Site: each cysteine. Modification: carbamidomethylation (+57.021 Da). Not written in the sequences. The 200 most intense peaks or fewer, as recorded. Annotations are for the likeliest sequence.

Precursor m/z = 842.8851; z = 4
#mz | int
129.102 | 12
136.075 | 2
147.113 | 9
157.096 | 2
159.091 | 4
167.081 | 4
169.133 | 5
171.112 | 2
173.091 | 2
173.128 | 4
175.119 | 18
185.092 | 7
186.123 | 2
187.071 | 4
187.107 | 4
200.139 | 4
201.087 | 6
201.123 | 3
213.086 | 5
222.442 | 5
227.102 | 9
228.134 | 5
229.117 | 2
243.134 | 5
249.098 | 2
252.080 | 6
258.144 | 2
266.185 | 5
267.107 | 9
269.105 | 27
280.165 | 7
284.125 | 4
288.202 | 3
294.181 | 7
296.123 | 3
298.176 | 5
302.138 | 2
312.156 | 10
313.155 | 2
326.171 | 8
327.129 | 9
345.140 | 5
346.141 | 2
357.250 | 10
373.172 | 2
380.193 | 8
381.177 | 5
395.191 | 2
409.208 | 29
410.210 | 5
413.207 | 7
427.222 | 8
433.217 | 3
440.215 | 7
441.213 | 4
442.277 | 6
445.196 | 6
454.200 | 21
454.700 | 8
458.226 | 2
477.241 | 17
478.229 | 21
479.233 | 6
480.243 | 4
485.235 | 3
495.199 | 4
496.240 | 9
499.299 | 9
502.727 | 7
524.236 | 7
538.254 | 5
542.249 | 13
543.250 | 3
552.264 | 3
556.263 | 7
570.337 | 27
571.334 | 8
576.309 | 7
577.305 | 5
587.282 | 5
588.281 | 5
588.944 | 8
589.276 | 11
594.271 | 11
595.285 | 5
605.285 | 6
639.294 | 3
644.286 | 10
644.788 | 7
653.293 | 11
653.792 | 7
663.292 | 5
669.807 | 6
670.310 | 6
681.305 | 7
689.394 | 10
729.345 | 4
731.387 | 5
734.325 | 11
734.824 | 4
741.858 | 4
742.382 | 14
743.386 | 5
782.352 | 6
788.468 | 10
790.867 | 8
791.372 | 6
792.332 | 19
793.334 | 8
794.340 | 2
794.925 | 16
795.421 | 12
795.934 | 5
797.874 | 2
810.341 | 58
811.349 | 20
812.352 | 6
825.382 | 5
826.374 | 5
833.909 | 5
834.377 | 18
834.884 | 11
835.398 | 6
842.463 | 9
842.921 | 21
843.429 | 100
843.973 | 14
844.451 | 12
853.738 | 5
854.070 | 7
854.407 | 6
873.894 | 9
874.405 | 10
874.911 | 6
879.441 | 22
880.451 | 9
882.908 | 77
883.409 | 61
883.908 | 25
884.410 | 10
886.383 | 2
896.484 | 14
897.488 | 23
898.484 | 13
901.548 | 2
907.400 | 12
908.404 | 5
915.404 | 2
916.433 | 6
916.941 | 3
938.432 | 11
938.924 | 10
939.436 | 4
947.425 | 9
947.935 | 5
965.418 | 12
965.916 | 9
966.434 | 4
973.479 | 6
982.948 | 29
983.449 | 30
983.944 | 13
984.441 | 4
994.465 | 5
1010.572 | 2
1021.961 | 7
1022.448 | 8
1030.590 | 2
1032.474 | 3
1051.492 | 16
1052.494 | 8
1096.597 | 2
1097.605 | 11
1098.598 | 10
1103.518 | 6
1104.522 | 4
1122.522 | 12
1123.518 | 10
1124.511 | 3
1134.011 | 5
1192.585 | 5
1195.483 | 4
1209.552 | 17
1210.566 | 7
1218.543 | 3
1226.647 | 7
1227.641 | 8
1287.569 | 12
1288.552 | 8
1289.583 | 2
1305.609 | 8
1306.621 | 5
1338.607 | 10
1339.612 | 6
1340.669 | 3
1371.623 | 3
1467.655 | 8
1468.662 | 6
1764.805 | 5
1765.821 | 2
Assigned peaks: 157.10 = int(PS-CO), 167.08 = int(PS-H2O), 171.11 = int(VA), 173.09 = int(AE-CO), 173.13 = int(SL-CO), 175.12 = y1, 185.09 = int(PS), 187.07 = int(DA), 187.11 = int(VS), 201.09 = int(AE), 201.12 = int(SL), 227.10 = int(PE), 229.12 = int(EV), 243.13 = int(LE), 258.14 = int(SVA), 269.11 = b2, 280.17 = int(PSL-H2O), 288.20 = y2, 294.18 = int(PPV), 298.18 = int(PSL), 312.16 = int(PVD), 326.17 = int(PEV), 345.14 = int(ESAG), 346.14 = int(ESAG) 13C, 373.17 = int(DSVA), 409.21 = int(PPVD), 410.21 = int(PPVD) 13C, 442.28 = y4, 445.20 = b8-H2O(2+), 454.20 = b8(2+), 454.70 = b8(2+) 13C, 495.20 = b4, 496.24 = int(PPVDS), 499.30 = y5, 502.73 = b9(2+), 542.25 = int(PEVSE), 543.25 = int(PEVSE) 13C, 552.26 = b10(2+), 556.26 = int(PSLEE), 570.34 = y6, 588.94 = y18(3+), 589.28 = y18(3+) 13C, 594.27 = b5, 605.29 = y13(2+), 639.29 = int(PEVSEP), 644.29 = b12-H2O(2+), 644.79 = b12-H2O(2+) 13C, 653.29 = b12(2+), 653.79 = b12(2+) 13C, 663.29 = b6-H2O, 669.81 = y14(2+), 670.31 = y14(2+) 13C, 681.31 = b6, 729.35 = b14-H2O(2+), 734.33 = y15(2+), 734.82 = y15(2+) 13C, 742.38 = y8, 743.39 = y8 13C, 782.35 = y16-NH3(2+), 790.87 = y16(2+), 791.37 = y16(2+) 13C, 792.33 = b7-H2O, 793.33 = b7-H2O 13C, 794.34 = b7-H2O 13C2, 810.34 = b7, 811.35 = b7 13C, 812.35 = b7 13C2, 825.38 = y17-H2O(2+), 834.38 = y17(2+), 834.88 = y17(2+) 13C, 853.74 = y26(3+), 854.07 = y26(3+) 13C, 854.41 = y26(3+) 13C2, 873.89 = y18-H2O(2+), 879.44 = y9, 880.45 = y9 13C, 882.91 = y18(2+), 883.41 = y18(2+) 13C, 883.91 = y18(2+) 13C2, 884.41 = y18(2+) 13C3, 907.40 = b8, 908.40 = b8 13C, 938.43 = y19-H2O(2+), 947.43 = y19(2+), 947.94 = y19(2+) 13C, 982.95 = y20(2+), 983.45 = y20(2+) 13C, 983.94 = y20(2+) 13C2, 984.44 = y20(2+) 13C3, 994.47 = y10, 1032.47 = y21(2+), 1051.49 = y11, 1052.49 = y11 13C, 1103.52 = b10, 1104.52 = b10 13C, 1122.52 = y12, 1123.52 = p(3+), 1209.55 = y13, 1218.54 = b11, 1287.57 = b12-H2O, 1338.61 = y14, 1339.61 = y14 13C, 1467.66 = y15, 1468.66 = y15 13C, 1764.81 = y18, 1765.82 = y18 13C
First choice: MHPEVSEPPVDSVAEPSLEESAGDHGDAGPGIR, high
Formula: C141H218N40O54S | Calculated mass: 3367.5263 Da | Share of listed intensity explained: 60% | Bonds covered: 28 of 32 | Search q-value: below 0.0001 | Source protein: Dynein axonemal assembly factor 1 (Dnaaf1, Q9D2H9) | Residues: 1-33 | Observed mass: 3367.511 Da

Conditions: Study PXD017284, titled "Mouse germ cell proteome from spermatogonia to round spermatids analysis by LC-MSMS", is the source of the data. The sample is from Mus musculus. Experimental condition: material: male germ cells; time: round spermatids; fraction: fraction 1. Proteolysis was carried out with trypsin. Fragmentation: HCD; instrument: Q Exactive HF.